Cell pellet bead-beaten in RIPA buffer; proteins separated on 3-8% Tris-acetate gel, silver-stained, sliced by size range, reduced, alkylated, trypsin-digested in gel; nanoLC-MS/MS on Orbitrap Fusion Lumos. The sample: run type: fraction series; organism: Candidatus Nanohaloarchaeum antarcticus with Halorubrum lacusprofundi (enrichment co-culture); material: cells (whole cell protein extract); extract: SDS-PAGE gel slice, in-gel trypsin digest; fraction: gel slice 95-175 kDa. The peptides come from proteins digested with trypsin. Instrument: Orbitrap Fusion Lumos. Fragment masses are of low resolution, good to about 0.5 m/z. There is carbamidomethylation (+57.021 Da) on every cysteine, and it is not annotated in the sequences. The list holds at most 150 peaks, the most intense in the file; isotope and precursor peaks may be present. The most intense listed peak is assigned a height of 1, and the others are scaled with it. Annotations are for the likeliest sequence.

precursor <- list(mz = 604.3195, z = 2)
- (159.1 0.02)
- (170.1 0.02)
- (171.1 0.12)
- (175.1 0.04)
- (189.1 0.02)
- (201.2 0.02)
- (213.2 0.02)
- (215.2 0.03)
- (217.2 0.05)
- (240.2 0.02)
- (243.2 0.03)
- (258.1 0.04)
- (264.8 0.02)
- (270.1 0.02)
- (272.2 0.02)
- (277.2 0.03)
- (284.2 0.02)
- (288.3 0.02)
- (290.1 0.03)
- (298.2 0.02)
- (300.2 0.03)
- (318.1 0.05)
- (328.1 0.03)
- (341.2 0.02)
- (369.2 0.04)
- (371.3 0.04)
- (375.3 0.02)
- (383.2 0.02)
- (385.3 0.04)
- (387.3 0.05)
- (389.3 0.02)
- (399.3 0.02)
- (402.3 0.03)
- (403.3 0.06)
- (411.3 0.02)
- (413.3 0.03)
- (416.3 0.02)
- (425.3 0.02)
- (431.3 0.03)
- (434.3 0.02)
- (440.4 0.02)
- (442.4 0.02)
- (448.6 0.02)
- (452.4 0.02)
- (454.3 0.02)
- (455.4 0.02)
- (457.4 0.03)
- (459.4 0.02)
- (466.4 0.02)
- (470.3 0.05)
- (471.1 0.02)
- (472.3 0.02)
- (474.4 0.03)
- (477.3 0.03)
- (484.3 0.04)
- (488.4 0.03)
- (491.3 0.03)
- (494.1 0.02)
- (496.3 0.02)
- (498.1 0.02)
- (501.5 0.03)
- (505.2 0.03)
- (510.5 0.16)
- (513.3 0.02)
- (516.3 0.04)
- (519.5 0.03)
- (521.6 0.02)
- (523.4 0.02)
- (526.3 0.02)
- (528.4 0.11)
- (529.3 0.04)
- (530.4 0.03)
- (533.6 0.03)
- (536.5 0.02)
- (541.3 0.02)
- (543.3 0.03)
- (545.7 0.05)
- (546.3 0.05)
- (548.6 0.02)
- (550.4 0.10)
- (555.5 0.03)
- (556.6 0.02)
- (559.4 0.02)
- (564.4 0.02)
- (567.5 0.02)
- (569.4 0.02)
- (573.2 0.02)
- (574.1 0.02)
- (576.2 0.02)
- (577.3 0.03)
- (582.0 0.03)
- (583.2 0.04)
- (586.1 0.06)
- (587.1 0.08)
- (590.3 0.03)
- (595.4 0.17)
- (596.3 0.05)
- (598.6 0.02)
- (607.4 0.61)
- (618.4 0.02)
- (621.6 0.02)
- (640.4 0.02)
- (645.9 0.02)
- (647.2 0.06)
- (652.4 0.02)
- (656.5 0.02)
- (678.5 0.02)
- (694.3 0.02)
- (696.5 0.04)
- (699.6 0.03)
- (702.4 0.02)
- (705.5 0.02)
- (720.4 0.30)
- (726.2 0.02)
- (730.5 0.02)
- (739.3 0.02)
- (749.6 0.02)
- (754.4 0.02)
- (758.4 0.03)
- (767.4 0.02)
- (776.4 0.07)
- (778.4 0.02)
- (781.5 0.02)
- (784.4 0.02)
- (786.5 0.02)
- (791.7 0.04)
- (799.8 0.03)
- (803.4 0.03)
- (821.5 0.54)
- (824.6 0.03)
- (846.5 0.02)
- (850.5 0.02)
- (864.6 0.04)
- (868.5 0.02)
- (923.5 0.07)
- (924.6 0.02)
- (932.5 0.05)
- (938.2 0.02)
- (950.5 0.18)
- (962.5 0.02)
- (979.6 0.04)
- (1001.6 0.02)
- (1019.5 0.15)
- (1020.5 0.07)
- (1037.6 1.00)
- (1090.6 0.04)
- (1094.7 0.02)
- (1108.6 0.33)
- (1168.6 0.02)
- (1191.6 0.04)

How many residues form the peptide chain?
11 amino acid residues.

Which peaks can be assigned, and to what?
175.1 -> y1 +R, 403.3 -> y3 +LD, 550.4 -> y4 +F, 607.4 -> y5 +G, 720.4 -> y6 +L, 821.5 -> y7 +T, 950.5 -> y8 +E, 1037.6 -> y9 +S, 1108.6 -> y10 +A, 171.1 -> b2 +VA, 258.1 -> b3 +S, 387.3 -> b4 +E, 272.2 -> y2-H2O, 590.3 -> y5-NH3, 932.5 -> y8-H2O, 1019.5 -> y9-H2O, 510.5 -> y9-H2O++, 1090.6 -> y10-H2O, 240.2 -> b3-H2O, 369.2 -> b4-H2O, 470.3 -> b5-H2O, 595.4 -> precursor-H2O++, 471.1 -> b5-H2O isotope

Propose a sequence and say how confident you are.
VASETLGFLDR (confidence 99%)

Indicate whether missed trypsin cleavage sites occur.
Zero missed sites.